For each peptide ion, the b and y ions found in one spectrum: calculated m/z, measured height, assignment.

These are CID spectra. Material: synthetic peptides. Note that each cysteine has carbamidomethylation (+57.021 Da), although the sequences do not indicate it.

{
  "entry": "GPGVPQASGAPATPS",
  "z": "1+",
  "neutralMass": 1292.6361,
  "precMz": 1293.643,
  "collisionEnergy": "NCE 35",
  "peaks": [[472.240, 50, "y_5"], [536.283, 10, "b_6"], [607.320, 70, "b_7"], [687.331, 30, "y_8"], [694.352, 100, "b_8"], [751.373, 70, "b_9"], [758.368, 40, "y_9"], [822.410, 619, "b_10"], [919.463, 60, "b_11"], [983.479, 999, "y_11"], [990.500, 220, "b_12"], [1082.548, 40, "y_12"], [1091.548, 899, "b_13"], [1139.569, 70, "y_13"], [1188.601, 50, "b_14"], [1236.622, 30, "y_14"]]
}

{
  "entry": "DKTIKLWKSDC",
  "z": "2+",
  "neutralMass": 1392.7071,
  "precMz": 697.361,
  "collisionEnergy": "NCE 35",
  "peaks": [[244.129, 60, "b_2"], [294.075, 40, "y_2"], [345.177, 50, "b_3"], [381.107, 90, "y_3"], [404.687, 10, "y_6²⁺"], [458.261, 120, "b_4"], [468.734, 30, "y_7²⁺"], [507.311, 30, "b_8²⁺"], [509.202, 230, "y_4"], [525.276, 30, "y_8²⁺"], [550.827, 150, "b_9²⁺"], [575.800, 130, "y_9²⁺"], [586.356, 140, "b_5"], [608.340, 999, "b_10²⁺"], [639.847, 909, "y_10²⁺"], [808.366, 350, "y_6"], [885.519, 190, "b_7"], [936.461, 370, "y_7"], [1013.614, 180, "b_8"], [1049.545, 190, "y_8"], [1100.646, 60, "b_9"], [1150.593, 200, "y_9"], [1215.673, 120, "b_10"]]
}

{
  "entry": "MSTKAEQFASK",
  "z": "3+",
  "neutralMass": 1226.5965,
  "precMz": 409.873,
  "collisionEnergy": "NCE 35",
  "peaks": [[219.080, 30, "b_2"], [388.684, 20, "b_7²⁺"], [452.250, 20, "y_4"], [454.745, 10, "y_8²⁺"], [505.269, 140, "y_9²⁺"], [541.253, 30, "b_10²⁺"], [548.785, 999, "y_10²⁺"]]
}

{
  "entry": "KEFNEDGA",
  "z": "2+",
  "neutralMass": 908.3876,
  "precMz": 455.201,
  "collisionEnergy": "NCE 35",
  "peaks": [[147.076, 235, "y_2"], [258.145, 176, "b_2"], [262.103, 353, "y_3"], [324.653, 59, "b_5²⁺"], [382.167, 59, "b_6²⁺"], [391.146, 353, "y_4"], [405.213, 999, "b_3"], [410.677, 588, "b_7²⁺"], [505.189, 470, "y_5"], [519.256, 529, "b_4"], [648.299, 823, "b_5"], [652.257, 353, "y_6"], [763.326, 999, "b_6"], [820.347, 705, "b_7"]]
}

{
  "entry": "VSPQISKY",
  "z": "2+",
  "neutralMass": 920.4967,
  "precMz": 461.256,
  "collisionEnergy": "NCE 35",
  "peaks": [[182.081, 90, "y_1"], [187.108, 90, "b_2"], [310.176, 20, "y_2"], [368.205, 999, "y_6²⁺"], [370.719, 40, "b_7²⁺"], [397.208, 20, "y_3"], [412.219, 30, "b_4"], [510.292, 10, "y_4"], [525.303, 40, "b_5"], [612.335, 20, "b_6"], [735.404, 220, "y_6"], [740.430, 150, "b_7"]]
}

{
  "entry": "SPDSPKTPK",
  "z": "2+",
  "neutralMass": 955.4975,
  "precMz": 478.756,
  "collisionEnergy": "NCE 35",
  "peaks": [[147.113, 100, "y_1"], [185.092, 210, "b_2"], [237.158, 20, "y_4²⁺"], [244.166, 360, "y_2"], [285.684, 60, "y_5²⁺"], [300.119, 350, "b_3"], [306.653, 60, "b_6²⁺"], [329.200, 180, "y_6²⁺"], [345.213, 230, "y_3"], [357.177, 110, "b_7²⁺"], [387.151, 999, "b_4"], [405.703, 140, "b_8²⁺"], [435.240, 839, "y_8²⁺"], [473.308, 20, "y_4"], [484.204, 20, "b_5"], [570.361, 619, "y_5"], [612.299, 370, "b_6"], [657.393, 699, "y_6"], [713.346, 470, "b_7"], [772.420, 470, "y_7"], [810.399, 180, "b_8"], [869.473, 20, "y_8"]]
}

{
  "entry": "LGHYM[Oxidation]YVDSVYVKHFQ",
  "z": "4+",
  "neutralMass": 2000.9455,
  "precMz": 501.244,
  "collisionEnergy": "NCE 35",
  "peaks": [[147.076, 30, "y_1"], [187.104, 20, "y_4³⁺"], [280.153, 10, "y_4²⁺"], [294.145, 30, "y_2"], [308.172, 20, "b_3"], [309.639, 50, "b_5²⁺"], [329.687, 20, "y_5²⁺"], [336.515, 30, "y_8³⁺"], [374.857, 20, "y_9³⁺"], [391.171, 121, "b_6²⁺"], [407.880, 30, "y_10³⁺"], [411.219, 101, "y_6²⁺"], [431.204, 30, "y_3"], [440.705, 111, "b_7²⁺"], [460.753, 61, "y_7²⁺"], [462.235, 131, "y_11³⁺"], [471.235, 50, "b_4"], [511.247, 10, "y_12³⁺"], [524.590, 30, "b_13³⁺"], [541.734, 141, "b_9²⁺"], [559.299, 91, "y_4"], [561.783, 999, "y_9²⁺"], [565.601, 40, "y_13³⁺"], [570.277, 71, "b_14³⁺"], [591.268, 30, "b_10²⁺"], [611.317, 182, "y_10²⁺"], [618.270, 323, "b_5"], [619.299, 141, "b_15³⁺"], [630.294, 161, "y_15³⁺"], [658.367, 61, "y_5"], [672.800, 71, "b_11²⁺"], [692.848, 313, "y_11²⁺"], [722.334, 30, "b_12²⁺"], [781.334, 121, "b_6"], [786.382, 20, "b_13²⁺"], [821.430, 71, "y_6"], [847.898, 20, "y_13²⁺"], [854.911, 30, "b_14²⁺"], [880.402, 20, "b_7"], [1082.461, 20, "b_9"]]
}

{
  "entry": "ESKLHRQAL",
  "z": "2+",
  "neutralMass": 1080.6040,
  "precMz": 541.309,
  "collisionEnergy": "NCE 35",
  "peaks": [[312.682, 107, "y_5²⁺"], [331.198, 40, "y_3"], [345.177, 67, "b_3"], [369.224, 67, "y_6²⁺"], [376.214, 27, "b_6²⁺"], [433.272, 440, "y_7²⁺"], [440.243, 533, "b_7²⁺"], [458.261, 400, "b_4"], [475.762, 613, "b_8²⁺"], [476.788, 986, "y_8²⁺"], [487.299, 493, "y_4"], [595.320, 93, "b_5"], [624.358, 999, "y_5"], [737.442, 839, "y_6"], [751.421, 93, "b_6"], [865.537, 27, "y_7"], [950.517, 27, "b_8"], [952.569, 13, "y_8"]]
}

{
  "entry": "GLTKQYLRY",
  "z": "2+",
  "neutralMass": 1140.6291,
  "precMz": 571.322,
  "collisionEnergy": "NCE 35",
  "peaks": [[171.113, 20, "b_2"], [272.160, 70, "b_3"], [338.182, 140, "y_2"], [400.255, 20, "b_4"], [435.745, 220, "y_6²⁺"], [451.266, 140, "y_3"], [480.785, 500, "b_8²⁺"], [486.269, 539, "y_7²⁺"], [528.314, 130, "b_5"], [542.811, 50, "y_8²⁺"], [614.330, 490, "y_4"], [691.377, 50, "b_6"], [742.388, 999, "y_5"], [804.461, 70, "b_7"], [870.483, 170, "y_6"], [971.531, 110, "y_7"]]
}

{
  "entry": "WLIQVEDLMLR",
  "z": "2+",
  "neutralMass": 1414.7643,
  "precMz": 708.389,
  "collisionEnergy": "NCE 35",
  "peaks": [[288.203, 100, "y_2"], [300.171, 539, "b_2"], [413.255, 190, "b_3"], [419.243, 210, "y_3"], [502.266, 10, "y_8²⁺"], [532.328, 160, "y_4"], [541.313, 130, "b_4"], [558.808, 300, "y_9²⁺"], [640.382, 250, "b_5"], [647.354, 220, "y_5"], [769.424, 60, "b_6"], [776.397, 859, "y_6"], [875.466, 759, "y_7"], [884.451, 80, "b_7"], [997.535, 70, "b_8"], [1003.524, 939, "y_8"], [1116.608, 999, "y_9"], [1128.576, 70, "b_9"], [1229.692, 50, "y_10"], [1241.660, 50, "b_10"]]
}